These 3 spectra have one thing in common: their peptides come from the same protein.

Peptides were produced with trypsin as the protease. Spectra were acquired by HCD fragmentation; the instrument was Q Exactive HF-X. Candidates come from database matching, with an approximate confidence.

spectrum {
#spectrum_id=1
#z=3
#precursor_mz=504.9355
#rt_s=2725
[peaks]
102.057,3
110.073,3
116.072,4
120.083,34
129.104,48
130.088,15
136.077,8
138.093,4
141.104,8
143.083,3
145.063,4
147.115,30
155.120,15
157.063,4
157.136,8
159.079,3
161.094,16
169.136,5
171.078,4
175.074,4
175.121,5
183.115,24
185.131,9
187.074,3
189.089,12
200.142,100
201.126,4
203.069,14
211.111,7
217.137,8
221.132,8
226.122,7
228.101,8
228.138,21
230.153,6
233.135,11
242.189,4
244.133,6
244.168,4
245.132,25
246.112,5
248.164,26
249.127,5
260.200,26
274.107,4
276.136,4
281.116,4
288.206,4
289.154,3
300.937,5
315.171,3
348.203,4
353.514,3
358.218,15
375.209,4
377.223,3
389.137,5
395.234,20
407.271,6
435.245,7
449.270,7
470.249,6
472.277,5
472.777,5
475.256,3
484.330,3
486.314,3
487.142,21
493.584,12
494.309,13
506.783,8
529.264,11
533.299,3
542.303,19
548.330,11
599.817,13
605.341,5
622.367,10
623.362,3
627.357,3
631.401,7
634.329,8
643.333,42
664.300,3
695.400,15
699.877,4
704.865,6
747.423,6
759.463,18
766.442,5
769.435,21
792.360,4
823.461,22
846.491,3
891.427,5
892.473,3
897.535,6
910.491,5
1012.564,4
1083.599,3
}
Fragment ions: y(1) +K 147.115 | y(2) +T 248.164 | y(3) +F 395.234 | y(4) +V 494.309 | y(5) +Q 622.367 | y(6) +F 769.435 | y(7) +K 897.535 | y(7)²⁺ 449.270 | y(8) +D 1012.564 | y(8)²⁺ 506.783 | y(9) +A 1083.599 | y(9)²⁺ 542.303 | y(10)²⁺ +D 599.817 | y(11)²⁺ +S 643.333 | y(12)²⁺ +L 699.877 | b(2) +NL 228.138 | b(3) +S 315.171 | b(8) 891.427 | y(1)-H2O 129.104 | y(1)-NH3 130.088 | y(2)-H2O 230.153 | y(2)-NH3²⁺ 116.072 | y(3)-H2O 377.223 | y(5)-NH3 605.341 | y(9)-H2O²⁺ 533.299 | y(11)-H2O²⁺ 634.329 | b(2)-NH3 211.111 | a(2) 200.142 | internal DA-CO 159.079 | internal SD-CO 175.074 | internal LS-H2O 183.115 | internal DA 187.074 | internal LS 201.126 | internal SD 203.069 | internal FT-CO 221.132 | internal DK 244.133 | internal FT 249.127 | internal SDA 274.107 | internal FQ 276.136 | internal FQV 375.209 | internal SDAD 389.137 | imm. F 120.083
What it could be:
* NLSDADKFQVFTK 0.99

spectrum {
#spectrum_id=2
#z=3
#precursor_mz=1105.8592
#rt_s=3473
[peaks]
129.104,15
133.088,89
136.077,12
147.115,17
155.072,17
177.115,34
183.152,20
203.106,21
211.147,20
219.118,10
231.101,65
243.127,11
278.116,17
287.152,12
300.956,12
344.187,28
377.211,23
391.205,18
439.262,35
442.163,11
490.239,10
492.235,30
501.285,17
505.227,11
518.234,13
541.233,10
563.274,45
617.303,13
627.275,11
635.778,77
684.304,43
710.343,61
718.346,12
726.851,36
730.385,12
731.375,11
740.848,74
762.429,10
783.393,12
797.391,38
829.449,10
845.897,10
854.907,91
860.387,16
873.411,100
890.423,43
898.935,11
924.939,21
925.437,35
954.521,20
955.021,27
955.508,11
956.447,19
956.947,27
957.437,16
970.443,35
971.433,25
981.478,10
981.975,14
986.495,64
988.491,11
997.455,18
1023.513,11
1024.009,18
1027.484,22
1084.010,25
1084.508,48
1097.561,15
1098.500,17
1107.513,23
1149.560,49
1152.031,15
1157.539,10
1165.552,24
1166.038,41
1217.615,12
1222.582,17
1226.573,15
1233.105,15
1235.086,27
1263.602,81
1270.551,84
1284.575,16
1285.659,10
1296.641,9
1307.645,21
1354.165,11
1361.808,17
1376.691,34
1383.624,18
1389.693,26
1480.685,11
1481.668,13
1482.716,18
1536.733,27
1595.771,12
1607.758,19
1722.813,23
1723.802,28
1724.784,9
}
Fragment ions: y(1) +K 147.115 | y(3) +TE 377.211 | y(4) +D 492.235 | y(5) +A 563.274 | y(6) +F 710.343 | y(7) +Y 873.411 | y(8) +I 986.495 | y(9) +Y 1149.560 | y(10) +N 1263.602 | y(11) +L 1376.691 | y(12) +C[Carbamidomethyl] 1536.733 | y(13) +A 1607.758 | y(17)²⁺ 1023.513 | b(2) +TE 231.101 | b(3) +I 344.187 | b(7) 860.387 | b(8) +H 997.455 | b(9) +T 1098.500 | b(11) +GD 1270.551 | b(11)²⁺ 635.778 | b(12)²⁺ +P 684.304 | b(13) +L 1480.685 | b(13)²⁺ 740.848 | b(14)²⁺ +L 797.391 | b(15)²⁺ +D 854.907 | b(16)²⁺ +A 890.423 | b(17)²⁺ +C[Carbamidomethyl] 970.443 | b(19)²⁺ +LN 1084.010 | y(1)-H2O 129.104 | b(15)-H2O²⁺ 845.897 | a(2) 203.106 | internal PL-CO 183.152 | internal PL 211.147 | internal NY 278.116 | internal LNY 391.205 | internal DPLL 439.262 | imm. Y 136.077 | y(17)²⁺ isotope 1024.009 | b(19)²⁺ isotope 1084.508
What it could be:
* TEIYSHEHTGDPLLDAC[Carbamidomethyl]LNYIYFADTEK 0.99

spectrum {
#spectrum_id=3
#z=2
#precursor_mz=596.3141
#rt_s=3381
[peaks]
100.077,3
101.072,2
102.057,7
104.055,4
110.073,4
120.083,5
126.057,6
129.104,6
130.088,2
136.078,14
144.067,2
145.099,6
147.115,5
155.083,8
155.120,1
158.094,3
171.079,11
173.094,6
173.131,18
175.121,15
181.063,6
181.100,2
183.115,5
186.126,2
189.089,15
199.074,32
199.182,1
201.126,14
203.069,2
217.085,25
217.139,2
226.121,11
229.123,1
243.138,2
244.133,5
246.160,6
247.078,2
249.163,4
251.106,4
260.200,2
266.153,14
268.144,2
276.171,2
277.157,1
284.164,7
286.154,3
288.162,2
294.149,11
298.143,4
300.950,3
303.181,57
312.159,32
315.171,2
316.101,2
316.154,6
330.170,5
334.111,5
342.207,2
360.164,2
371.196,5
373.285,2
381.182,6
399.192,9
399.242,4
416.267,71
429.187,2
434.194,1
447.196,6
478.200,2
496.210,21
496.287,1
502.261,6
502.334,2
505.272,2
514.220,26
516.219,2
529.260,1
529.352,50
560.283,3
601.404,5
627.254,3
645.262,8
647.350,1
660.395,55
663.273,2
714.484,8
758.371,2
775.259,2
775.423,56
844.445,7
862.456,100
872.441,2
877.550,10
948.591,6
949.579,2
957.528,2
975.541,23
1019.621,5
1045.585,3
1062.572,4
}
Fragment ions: y(1) +R 175.121 | y(2) +A 246.160 | y(3) +G 303.181 | y(4) +L 416.267 | y(5) +I 529.352 | y(6) +M 660.395 | y(7) +D 775.423 | y(8) +S 862.456 | y(9) +L 975.541 | y(10) +S 1062.572 | b(2) +ES 217.085 | b(3) +L 330.170 | b(6) +SDM 663.273 | y(1)-NH3 158.094 | y(3)-NH3 286.154 | y(4)-NH3 399.242 | y(8)-H2O 844.445 | y(9)-H2O 957.528 | b(2)-H2O 199.074 | b(3)-H2O 312.159 | b(4)-H2O 399.192 | b(5)-H2O 514.220 | b(6)-H2O 645.262 | a(1) 102.057 | a(2) 189.089 | internal SL-CO 173.131 | internal SL-H2O 183.115 | internal SL 201.126 | internal SD 203.069 | internal DM 247.078 | internal LSD-H2O 298.143 | internal SDM-H2O 316.101 | internal LSD 316.154 | internal SDM 334.111 | internal DMI 360.164 | internal LSDM 447.196 | imm. M 104.055
What it could be:
* ESLSDMILGAR 0.99
Probable co-eluting peptide: ATAAYLVEIIK, charge 2, m/z 596.36; its peaks: y(1) 147.115 | b(2) 173.094 | b(3) 244.133 | y(2) 260.200 | b(4) 315.171 | y(3) 373.285 | y(5) 601.404 | y(6) 714.484 | y(7) 877.550 | y(8) 948.591 | y(9) 1019.621

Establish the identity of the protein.
TetR/AcrR family transcriptional regulator (RAK27_08255, A0AAW9JSY9, Carnobacterium maltaromaticum).

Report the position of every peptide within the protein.
TEIYSHEHTGDPLLDACLNYIYFADTEK (68-95), NLSDADKFQVFTK (132-144), ESLSDMILGAR (174-184).

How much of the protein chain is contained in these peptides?
Coverage = 52/187 residues = 28%.